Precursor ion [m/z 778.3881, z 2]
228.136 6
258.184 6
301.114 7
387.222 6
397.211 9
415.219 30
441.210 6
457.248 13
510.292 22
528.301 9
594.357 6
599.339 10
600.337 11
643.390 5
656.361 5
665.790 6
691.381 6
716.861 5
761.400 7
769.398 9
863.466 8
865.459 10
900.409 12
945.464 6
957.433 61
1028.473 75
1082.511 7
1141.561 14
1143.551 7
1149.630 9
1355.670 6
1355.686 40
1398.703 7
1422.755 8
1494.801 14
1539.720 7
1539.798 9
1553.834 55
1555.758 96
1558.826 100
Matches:
  EAK[hydroxyisobutyryl]LAGDQAEFYK [0.90]
Modified residues: hydroxyisobutyrylation on K3 | Elemental formula: C70H106N16O24 | Calculated monoisotopic mass: 1554.7566 Da | Mass error: +3.2 ppm | Explained intensity: 57% | Protein: Mitochondrial inner membrane protein OXA1L (Oxa1l, Q8BGA9) | Location: 180-192 | Species: Mus musculus | Stretches of unproven order: E1-A2, D7-E10, F11-K13
Assigned peaks:
457.248 → y3+
900.409 → y7+
957.433 → y8+
1028.473 → y9+
1141.561 → y10+
1355.686 → y11+
415.219 → b3+
528.301 → b4+
599.339 → b5+
656.361 → b6+
397.211 → b3-H2O+
510.292 → b4-H2O+
1082.511 → b10-NH3+
387.222 → a3+
1555.758 → parent+
301.114 → int. GDQ

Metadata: Taxonomy: Mus musculus. Conditions of this sample: material: kidney. Enzyme used for proteolysis: trypsin. The experiment used timsTOF Pro as its mass spectrometer. Note that fragments of known charge are reported as if singly charged.